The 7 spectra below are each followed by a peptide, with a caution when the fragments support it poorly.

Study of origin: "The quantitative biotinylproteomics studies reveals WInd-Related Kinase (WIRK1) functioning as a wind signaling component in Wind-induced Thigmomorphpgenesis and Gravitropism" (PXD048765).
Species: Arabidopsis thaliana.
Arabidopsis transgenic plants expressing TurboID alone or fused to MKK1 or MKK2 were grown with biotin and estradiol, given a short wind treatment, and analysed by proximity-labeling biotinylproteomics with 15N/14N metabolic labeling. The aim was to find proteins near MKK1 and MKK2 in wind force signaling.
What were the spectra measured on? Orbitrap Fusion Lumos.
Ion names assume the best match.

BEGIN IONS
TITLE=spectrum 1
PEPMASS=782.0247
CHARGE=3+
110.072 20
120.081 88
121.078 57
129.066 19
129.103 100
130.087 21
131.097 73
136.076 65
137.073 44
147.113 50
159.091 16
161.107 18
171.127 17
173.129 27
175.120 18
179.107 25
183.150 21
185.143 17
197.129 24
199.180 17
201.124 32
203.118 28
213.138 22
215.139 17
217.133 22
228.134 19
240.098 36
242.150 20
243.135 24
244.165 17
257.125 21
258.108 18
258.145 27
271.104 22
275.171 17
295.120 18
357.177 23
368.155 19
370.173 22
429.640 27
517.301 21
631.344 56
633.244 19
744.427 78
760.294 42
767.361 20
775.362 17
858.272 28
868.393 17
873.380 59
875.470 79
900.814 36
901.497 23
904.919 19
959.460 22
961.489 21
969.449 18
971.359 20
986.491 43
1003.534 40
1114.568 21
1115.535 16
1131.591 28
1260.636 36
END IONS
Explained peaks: [(129.103, "y1-H2O"), (875.470, "y7"), (744.427, "y6"), (873.380, "b8-H3PO4"), (631.344, "y5"), (147.113, "y1"), (760.294, "b7-H3PO4"), (1003.534, "y8"), (1260.636, "y10"), (1131.591, "y9"), (858.272, "b7"), (258.145, "y2-NH3"), (357.177, "int(LNE)"), (370.173, "b4-H3PO4"), (271.104, "b3-H3PO4"), (130.087, "y1-NH3"), (517.301, "y4"), (1114.568, "y9-NH3"), (971.359, "b8"), (275.171, "y2")]
Candidate: S[Phospho]NSVDQM[Oxidation]LLEQQMLNELQK (0.85) / SNS[Phospho]VDQM[Oxidation]LLEQQMLNELQK (0.10)
Mods: phosphorylation on S1 and oxidation on M7
Calculated mass: 2343.0488 Da
Explained intensity: 40%
Cleavages seen: 11 of 18
Observed mass: 2343.052 Da

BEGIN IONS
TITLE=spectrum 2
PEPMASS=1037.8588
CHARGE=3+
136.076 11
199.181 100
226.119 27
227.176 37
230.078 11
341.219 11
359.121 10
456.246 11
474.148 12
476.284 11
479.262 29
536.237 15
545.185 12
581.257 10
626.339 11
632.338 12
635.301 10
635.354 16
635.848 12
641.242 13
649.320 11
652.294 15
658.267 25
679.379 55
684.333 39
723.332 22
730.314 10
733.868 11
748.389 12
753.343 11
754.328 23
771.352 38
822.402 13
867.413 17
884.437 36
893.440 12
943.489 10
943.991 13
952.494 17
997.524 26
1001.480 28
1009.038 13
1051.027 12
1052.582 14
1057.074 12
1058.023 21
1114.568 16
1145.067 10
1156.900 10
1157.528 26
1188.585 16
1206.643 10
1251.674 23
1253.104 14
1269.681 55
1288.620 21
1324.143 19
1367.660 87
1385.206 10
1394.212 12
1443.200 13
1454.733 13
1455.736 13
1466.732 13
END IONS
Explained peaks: nothing assigned
Candidate: no confident match
Observed mass: 3110.555 Da

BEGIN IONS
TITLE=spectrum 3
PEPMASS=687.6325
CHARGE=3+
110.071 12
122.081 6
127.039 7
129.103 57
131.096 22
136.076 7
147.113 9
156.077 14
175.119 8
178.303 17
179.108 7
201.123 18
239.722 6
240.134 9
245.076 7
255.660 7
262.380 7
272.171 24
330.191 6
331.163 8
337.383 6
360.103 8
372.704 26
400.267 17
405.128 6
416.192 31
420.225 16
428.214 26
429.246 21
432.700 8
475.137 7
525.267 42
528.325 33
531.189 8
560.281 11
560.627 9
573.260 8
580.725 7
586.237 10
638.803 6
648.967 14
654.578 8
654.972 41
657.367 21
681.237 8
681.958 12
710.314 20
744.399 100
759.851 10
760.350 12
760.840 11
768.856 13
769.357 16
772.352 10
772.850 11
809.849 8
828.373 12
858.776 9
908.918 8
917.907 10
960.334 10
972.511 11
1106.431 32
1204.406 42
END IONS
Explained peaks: [(744.399, "y6"), (1204.406, "b9"), (654.972, "parent-H3PO4+++"), (528.325, "y4"), (1106.431, "b9-H3PO4"), (372.704, "y6++"), (272.171, "y2"), (657.367, "y5"), (429.246, "y7++"), (201.123, "int(IS)"), (400.267, "y3"), (420.225, "b3"), (681.958, "parent-NH3+++"), (772.850, "y13-H3PO4++ isotope"), (972.511, "y8"), (960.334, "b7"), (917.907, "y15-H3PO4++"), (772.352, "y13-H3PO4++"), (360.103, "int(DED)"), (175.119, "y1"), (136.076, "imm Y"), (245.076, "int(ED)")]
Candidate: KYQS[Phospho]EEDEDISEQKPR (0.99)
Mods: phosphorylation on S4
Calculated mass: 2059.8736 Da
Explained intensity: 48%
Cleavages seen: 10 of 15
Observed mass: 2059.876 Da

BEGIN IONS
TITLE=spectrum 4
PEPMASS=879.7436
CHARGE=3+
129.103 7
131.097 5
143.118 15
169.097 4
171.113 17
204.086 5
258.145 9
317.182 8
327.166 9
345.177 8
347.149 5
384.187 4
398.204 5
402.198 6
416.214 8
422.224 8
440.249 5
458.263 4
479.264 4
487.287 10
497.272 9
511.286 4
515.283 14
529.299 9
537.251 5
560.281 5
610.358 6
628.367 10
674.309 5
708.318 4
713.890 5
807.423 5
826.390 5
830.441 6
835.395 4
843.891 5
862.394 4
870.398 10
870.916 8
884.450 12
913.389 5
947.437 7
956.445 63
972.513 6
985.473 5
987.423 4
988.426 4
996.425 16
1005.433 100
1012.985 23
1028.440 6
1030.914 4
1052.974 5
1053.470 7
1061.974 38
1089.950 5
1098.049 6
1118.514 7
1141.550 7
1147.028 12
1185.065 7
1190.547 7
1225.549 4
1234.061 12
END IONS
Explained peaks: nothing assigned
Candidate: no peptide assigned
Observed mass: 2636.209 Da

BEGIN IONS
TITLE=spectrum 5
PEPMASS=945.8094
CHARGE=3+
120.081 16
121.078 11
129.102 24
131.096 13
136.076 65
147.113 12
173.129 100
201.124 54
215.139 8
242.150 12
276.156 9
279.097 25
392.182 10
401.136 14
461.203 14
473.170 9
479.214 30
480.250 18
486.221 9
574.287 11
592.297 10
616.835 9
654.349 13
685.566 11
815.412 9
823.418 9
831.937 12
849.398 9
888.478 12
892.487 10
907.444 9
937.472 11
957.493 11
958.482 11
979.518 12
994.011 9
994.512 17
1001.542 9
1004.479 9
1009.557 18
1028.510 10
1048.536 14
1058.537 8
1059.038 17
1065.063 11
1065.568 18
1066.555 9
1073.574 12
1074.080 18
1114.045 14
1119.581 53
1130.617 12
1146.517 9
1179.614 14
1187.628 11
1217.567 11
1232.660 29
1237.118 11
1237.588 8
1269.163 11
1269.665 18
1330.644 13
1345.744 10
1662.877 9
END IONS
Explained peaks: [(173.129, "a2"), (136.076, "imm Y"), (201.124, "b2"), (1119.581, "y11-H3PO4"), (479.214, "b4"), (1232.660, "y12-H3PO4"), (279.097, "int(YD)"), (129.102, "y1-H2O"), (1074.080, "y20-H3PO4++ isotope"), (1269.665, "y23-H3PO4++ isotope"), (1009.557, "y19-H3PO4++"), (480.250, "y4"), (994.512, "y18++ isotope"), (1059.038, "y19++ isotope"), (120.081, "imm F"), (1048.536, "y10-H3PO4"), (461.203, "b4-H2O"), (1114.045, "y20-NH3++"), (1330.644, "y12"), (979.518, "y9"), (1073.574, "y20-H3PO4++"), (242.150, "int(LQ)"), (831.937, "y16-H3PO4++"), (888.478, "y17-H3PO4++"), (147.113, "y1"), (937.472, "y17++"), (1187.628, "y22-H3PO4++"), (1217.567, "y11"), (1269.163, "y23-H3PO4++"), (574.287, "b5-H2O"), (392.182, "int(LYD)"), (1345.744, "y13-H3PO4"), (892.487, "y8"), (592.297, "b5"), (616.835, "y12-H3PO4++"), (849.398, "b7"), (1146.517, "y10"), (276.156, "y2"), (994.011, "y18++"), (823.418, "y15++"), (486.221, "int(DLQE)"), (1662.877, "y16-H3PO4"), (215.139, "int(TI)"), (1058.537, "y19++")]
Candidate: SLYDLQELLDTTIIAS[Phospho]SGNLKGFEK (0.95) / SLYDLQELLDTTIIASS[Phospho]GNLKGFEK (0.05)
Mods: phosphorylation on S16
Calculated mass: 2834.3991 Da
Explained intensity: 79%
Cleavages seen: 15 of 24
Observed mass: 2834.406 Da

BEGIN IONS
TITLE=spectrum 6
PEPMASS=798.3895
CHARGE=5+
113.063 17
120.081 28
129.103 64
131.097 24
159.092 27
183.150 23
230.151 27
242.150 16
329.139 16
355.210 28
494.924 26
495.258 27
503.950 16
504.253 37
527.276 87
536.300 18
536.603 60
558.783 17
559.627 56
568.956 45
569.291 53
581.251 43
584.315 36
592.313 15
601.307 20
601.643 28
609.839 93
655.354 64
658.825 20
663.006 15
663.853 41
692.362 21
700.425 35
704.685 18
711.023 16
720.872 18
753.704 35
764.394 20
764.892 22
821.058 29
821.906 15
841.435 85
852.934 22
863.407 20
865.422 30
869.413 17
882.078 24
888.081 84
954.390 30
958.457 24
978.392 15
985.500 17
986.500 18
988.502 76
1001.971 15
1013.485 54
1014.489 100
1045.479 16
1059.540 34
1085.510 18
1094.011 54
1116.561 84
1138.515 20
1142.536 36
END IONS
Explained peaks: [(609.839, "b12-H3PO4++"), (841.435, "y7"), (1116.561, "y10"), (888.081, "b27+++"), (988.502, "y8"), (129.103, "y1-H2O"), (655.354, "y6"), (536.603, "b15+++"), (1094.011, "y22++"), (569.291, "b16+++ isotope"), (568.956, "b16+++"), (663.853, "y12++"), (504.253, "b14+++"), (1142.536, "y23++"), (584.315, "y5"), (753.704, "b22+++"), (1059.540, "y9"), (865.422, "y17++"), (821.058, "b24+++"), (120.081, "imm F"), (355.210, "y3"), (601.643, "b17+++ isotope"), (230.151, "int(TK)"), (159.092, "imm W"), (958.457, "y19++"), (852.934, "b16++"), (764.892, "y15++ isotope"), (692.362, "y13++"), (658.825, "b12++"), (764.394, "y15++"), (601.307, "b17+++"), (720.872, "y14++"), (1085.510, "y22-NH3++"), (558.783, "y10++"), (242.150, "int(LGA)"), (1045.479, "y21++"), (1001.971, "y20++"), (821.906, "y16++")]
Candidate: SATKPS[Phospho]PAPRRSPPPPPPSSGESDSGGPLGAFWATQHAK (0.70) / SATKPSPAPRRS[Phospho]PPPPPPSSGESDSGGPLGAFWATQHAK (0.15) / S[Phospho]ATKPSPAPRRSPPPPPPSSGESDSGGPLGAFWATQHAK (0.05)
Observed mass: 3986.911 Da

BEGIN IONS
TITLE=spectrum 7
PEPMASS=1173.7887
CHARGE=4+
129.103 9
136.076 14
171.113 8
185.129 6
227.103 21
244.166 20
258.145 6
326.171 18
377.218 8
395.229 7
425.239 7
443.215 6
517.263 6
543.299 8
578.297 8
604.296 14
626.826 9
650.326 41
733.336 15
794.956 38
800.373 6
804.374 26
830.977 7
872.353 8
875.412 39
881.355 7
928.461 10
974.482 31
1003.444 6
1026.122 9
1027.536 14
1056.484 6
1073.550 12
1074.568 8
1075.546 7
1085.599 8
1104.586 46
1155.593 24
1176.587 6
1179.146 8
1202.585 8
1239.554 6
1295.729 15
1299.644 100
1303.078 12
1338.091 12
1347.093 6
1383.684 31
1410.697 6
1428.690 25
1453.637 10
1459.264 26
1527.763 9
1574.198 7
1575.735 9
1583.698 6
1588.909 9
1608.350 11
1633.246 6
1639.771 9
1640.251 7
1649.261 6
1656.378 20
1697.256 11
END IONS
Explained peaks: [(1299.644, "y13"), (650.326, "y13++"), (875.412, "y9"), (974.482, "y10"), (804.374, "y8"), (1428.690, "y14"), (227.103, "int(EP)"), (244.166, "y2"), (326.171, "int(VEP)"), (733.336, "y7"), (604.296, "y6"), (1303.078, "b23++"), (1338.091, "b24-NH3++"), (1073.550, "y11"), (1697.256, "b31++"), (1453.637, "b26++"), (928.461, "b8"), (129.103, "y1-H2O"), (1527.763, "y15"), (1074.568, "y11 isotope"), (1202.585, "y12"), (171.113, "int(AV)"), (872.353, "b15-H2O++"), (377.218, "int(KFT)"), (881.355, "b15++"), (1574.198, "b29-H2O++"), (425.239, "int(PEVV)"), (517.263, "y5"), (1176.587, "b10"), (185.129, "b2"), (443.215, "b4"), (800.373, "b7"), (258.145, "int(EK)")]
Candidate: AIEEVEEKFTSES[Phospho]DSIADSSKLESVDTSAVEPEVVAAESGSEPK (0.25) / AIEEVEEKFTS[Phospho]ESDSIADSSKLESVDTSAVEPEVVAAESGSEPK (0.25) / AIEEVEEKFTSESDS[Phospho]IADSSKLESVDTSAVEPEVVAAESGSEPK (0.20) / AIEEVEEKFTSESDSIADS[Phospho]SKLESVDTSAVEPEVVAAESGSEPK (0.10)
Observed mass: 4691.126 Da